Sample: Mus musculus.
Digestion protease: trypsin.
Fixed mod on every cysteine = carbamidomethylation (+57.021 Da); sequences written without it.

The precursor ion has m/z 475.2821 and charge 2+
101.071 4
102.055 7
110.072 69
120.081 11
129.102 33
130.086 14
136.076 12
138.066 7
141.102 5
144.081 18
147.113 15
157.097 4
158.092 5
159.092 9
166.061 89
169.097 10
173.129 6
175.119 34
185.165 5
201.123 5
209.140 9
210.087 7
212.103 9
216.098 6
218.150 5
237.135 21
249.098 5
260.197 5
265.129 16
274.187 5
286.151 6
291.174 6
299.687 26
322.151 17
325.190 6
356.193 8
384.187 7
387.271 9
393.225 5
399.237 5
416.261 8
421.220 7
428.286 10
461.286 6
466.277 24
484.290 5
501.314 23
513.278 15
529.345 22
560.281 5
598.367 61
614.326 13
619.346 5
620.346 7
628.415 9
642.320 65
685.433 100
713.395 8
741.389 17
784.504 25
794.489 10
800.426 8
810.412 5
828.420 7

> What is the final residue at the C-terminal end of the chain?
R, arginine.

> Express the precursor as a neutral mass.
The value is 948.550 Da, the product of (m/z − 1.00728) and 2.

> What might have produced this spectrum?
(fo)-HVGVILQR, probability 90%

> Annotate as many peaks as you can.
[(685.433, "y6"), (166.061, "b1"), (110.072, "imm(H)"), (175.119, "y1"), (129.102, "internal VG-CO"), (784.504, "y7"), (466.277, "prec-H2O++"), (529.345, "y4"), (237.135, "a2"), (322.151, "b3"), (265.129, "b2"), (628.415, "y5"), (416.261, "y3"), (138.066, "a1"), (421.220, "b4"), (286.151, "y2-NH3"), (158.092, "y1-NH3"), (399.237, "y3-NH3"), (393.225, "a4"), (157.097, "internal VG"), (101.071, "imm(Q)")]

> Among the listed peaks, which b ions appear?
b1, b2, b3 and b4.

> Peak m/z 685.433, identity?
Identity of m/z 685.433: y6 - the last 6 residues (GVILQR), charge 1+.

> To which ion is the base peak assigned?
That's y6 at m/z 685.433, in other words the last 6 residues (GVILQR), charge 1+.

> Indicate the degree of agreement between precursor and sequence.
The error is -0.9 ppm relative to the theoretical m/z of 475.2825.